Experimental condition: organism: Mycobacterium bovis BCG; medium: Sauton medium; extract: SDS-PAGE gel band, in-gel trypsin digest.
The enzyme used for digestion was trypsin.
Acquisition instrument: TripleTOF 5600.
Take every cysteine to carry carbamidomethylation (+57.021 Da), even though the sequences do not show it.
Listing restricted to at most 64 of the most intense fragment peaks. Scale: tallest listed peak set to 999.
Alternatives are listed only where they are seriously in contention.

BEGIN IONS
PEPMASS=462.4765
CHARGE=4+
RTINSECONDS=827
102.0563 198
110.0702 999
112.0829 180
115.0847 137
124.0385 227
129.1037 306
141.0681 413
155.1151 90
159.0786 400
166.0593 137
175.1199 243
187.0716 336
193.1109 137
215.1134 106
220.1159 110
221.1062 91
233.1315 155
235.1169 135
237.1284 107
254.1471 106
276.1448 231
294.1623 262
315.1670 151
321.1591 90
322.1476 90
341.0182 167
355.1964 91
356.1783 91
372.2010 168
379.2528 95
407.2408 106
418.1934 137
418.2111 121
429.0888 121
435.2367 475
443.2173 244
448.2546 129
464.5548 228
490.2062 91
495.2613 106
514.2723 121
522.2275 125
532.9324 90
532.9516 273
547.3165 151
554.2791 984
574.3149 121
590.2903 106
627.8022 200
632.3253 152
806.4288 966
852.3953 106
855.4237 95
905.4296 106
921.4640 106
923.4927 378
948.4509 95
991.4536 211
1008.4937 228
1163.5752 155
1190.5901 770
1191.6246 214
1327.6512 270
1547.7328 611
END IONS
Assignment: GELGVHM(+15.99)VSDGGTRPYR
Chance of being right: 99%
Molecular formula: C77H123N25O26S
Calculated monoisotopic mass: 1845.8792 Da
Explained intensity: 56%
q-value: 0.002
Residues the ladder does not order: G1-E2, G4-V5, G11-R14, P15-Y16
Assignments: 110.0702 is immonium H, 554.2791 is y10²⁺, 806.4288 is y7, 1190.5901 is y11-CH4SO, 1547.7328 is y14, 435.2367 is y3, 159.0786 is a2, 187.0716 is b2, 1327.6512 is y12-CH4SO, 294.1623 is GVH internal, 175.1199 is y1, 464.5548 is y12³⁺, 1008.4937 is y9, 991.4536 is y9-NH3, 627.8022 is y11²⁺, 102.0563 is immonium E, 372.2010 is GGTR internal, 418.2111 is y3-NH3, 574.3149 is y4-NH3, 407.2408 is LGVH internal, 921.4640 is y8, 321.1591 is y2-NH3